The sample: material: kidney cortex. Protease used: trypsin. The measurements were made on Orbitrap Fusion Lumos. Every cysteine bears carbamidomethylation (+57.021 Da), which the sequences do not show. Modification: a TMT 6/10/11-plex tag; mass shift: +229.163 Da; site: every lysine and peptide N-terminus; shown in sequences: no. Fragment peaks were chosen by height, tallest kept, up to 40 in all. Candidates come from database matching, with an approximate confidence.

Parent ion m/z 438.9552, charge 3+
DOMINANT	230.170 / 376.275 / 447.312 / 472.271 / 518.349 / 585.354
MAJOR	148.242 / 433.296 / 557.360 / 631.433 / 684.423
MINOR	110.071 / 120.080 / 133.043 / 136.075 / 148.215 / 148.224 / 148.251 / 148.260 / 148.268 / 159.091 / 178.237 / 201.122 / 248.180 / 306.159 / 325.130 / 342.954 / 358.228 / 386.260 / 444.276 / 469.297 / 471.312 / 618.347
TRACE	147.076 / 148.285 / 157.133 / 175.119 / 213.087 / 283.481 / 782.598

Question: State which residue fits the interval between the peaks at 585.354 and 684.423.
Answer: The residue matching the gap of 99.069 is valine (V), residue mass 99.068.

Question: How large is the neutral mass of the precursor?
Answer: The neutral mass is 1313.844 Da, from (m/z − 1.00728) × 3.

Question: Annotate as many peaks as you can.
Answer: 585.354 -> b4, 376.275 -> y1, 230.170 -> tag ion, 447.312 -> y2, 518.349 -> y3, 631.433 -> y4, 684.423 -> b5, 557.360 -> a4, 471.312 -> b3

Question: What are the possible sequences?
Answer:
* AIGNVIAAK	98%

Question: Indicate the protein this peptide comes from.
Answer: Tetratricopeptide repeat domain 23 like (TTC23L, A0ABI7Y5A2), residues 238 to 246.